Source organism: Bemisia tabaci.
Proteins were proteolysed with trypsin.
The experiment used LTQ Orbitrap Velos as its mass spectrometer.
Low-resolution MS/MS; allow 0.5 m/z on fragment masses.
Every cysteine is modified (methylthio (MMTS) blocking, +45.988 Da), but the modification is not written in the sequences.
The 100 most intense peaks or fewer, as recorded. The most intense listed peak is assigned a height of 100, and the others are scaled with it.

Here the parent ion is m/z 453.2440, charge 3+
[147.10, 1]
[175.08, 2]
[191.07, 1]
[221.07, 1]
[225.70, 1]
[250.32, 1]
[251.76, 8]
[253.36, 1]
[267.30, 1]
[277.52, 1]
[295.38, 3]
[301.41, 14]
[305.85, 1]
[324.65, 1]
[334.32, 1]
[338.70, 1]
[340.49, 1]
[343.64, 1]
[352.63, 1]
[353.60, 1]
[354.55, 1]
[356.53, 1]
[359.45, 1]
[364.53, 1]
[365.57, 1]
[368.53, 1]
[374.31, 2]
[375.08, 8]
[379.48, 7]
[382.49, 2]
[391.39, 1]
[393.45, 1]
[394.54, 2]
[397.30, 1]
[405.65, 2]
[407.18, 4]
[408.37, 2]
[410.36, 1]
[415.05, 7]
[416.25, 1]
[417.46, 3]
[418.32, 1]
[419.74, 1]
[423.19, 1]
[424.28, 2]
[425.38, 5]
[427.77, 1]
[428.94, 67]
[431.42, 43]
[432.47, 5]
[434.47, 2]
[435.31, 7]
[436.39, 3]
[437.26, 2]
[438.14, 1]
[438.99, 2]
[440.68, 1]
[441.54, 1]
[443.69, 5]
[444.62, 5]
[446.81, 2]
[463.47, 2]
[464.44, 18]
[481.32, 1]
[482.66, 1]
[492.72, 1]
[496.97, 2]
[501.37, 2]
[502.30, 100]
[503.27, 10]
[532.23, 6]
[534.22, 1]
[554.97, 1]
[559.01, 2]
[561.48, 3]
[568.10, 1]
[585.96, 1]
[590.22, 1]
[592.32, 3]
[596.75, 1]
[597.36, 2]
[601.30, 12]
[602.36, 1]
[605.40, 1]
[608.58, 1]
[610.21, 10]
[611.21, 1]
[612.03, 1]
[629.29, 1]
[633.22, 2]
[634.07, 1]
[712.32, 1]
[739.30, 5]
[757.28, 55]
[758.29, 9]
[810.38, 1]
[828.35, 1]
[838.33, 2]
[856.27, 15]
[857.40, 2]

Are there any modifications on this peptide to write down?
No, there is none to report.

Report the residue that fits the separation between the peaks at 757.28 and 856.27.
The gap amounts to 98.99; the matching residue is valine (V) at residue mass 99.07.

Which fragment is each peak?
374.31: y3 +NLK
431.42: y4 +G
502.30: y5 +A
251.76: y5++
601.30: y6 +V
301.41: y6++
532.23: y10++
610.21: b5
757.28: b6 +F
856.27: b7 +V
428.94: b7++
464.44: b8++ +A
592.32: b5-H2O
739.30: b6-H2O
838.33: b7-H2O
432.47: y4 isotope
503.27: y5 isotope
602.36: y6 isotope
611.21: b5 isotope
758.29: b6 isotope
857.40: b7 isotope

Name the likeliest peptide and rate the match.
FFVSEFVAGNLK
Match probability: 99%

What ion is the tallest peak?
The peak at m/z 502.30 comes from y5, that is, the last 5 residues (AGNLK), charge 1+.

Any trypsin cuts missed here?
No.

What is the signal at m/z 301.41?
Ion y6++ is the peak at m/z 301.41: the last 6 residues (VAGNLK), charge 2+.